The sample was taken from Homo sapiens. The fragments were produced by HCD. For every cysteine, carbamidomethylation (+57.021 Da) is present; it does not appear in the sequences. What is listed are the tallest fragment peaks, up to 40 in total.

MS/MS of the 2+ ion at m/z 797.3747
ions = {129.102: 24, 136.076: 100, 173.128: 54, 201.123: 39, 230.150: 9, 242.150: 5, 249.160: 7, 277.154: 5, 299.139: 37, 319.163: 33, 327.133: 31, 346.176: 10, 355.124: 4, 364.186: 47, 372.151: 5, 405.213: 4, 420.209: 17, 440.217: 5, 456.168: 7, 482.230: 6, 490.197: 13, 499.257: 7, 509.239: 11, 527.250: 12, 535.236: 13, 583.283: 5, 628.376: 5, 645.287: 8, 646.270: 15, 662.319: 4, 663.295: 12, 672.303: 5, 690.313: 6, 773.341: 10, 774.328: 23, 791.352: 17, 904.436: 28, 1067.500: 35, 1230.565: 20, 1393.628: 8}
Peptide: SLYYYIQQDTKGD
Reliability: 0.99
Mods: none
Elemental formula: C72H104N16O25
Precursor error: -0.6 ppm
Backbone bonds with an ion: 9 of 12
Residues whose order the peaks leave open: S1-L2, K11-D13
Annotation: 136.076 = immonium Y | 173.128 = a2 | 201.123 = b2 | 230.150 = int. TK | 242.150 = int. IQ | 249.160 = int. LY-CO | 277.154 = int. LY | 299.139 = int. YY-CO | 319.163 = y3 | 327.133 = int. YY | 346.176 = b3-H2O | 364.186 = b3 | 372.151 = int. QQD | 405.213 = int. YIQ | 420.209 = y4 | 440.217 = int. LYY | 490.197 = int. YYY | 499.257 = a4 | 509.239 = b4-H2O | 527.250 = b4 | 535.236 = y5 | 645.287 = y6-H2O | 646.270 = y6-NH3 | 662.319 = a5 | 663.295 = y6 | 672.303 = b5-H2O | 690.313 = b5 | 773.341 = y7-H2O | 774.328 = y7-NH3 | 791.352 = y7 | 904.436 = y8 | 1067.500 = y9 | 1230.565 = y10 | 1393.628 = y11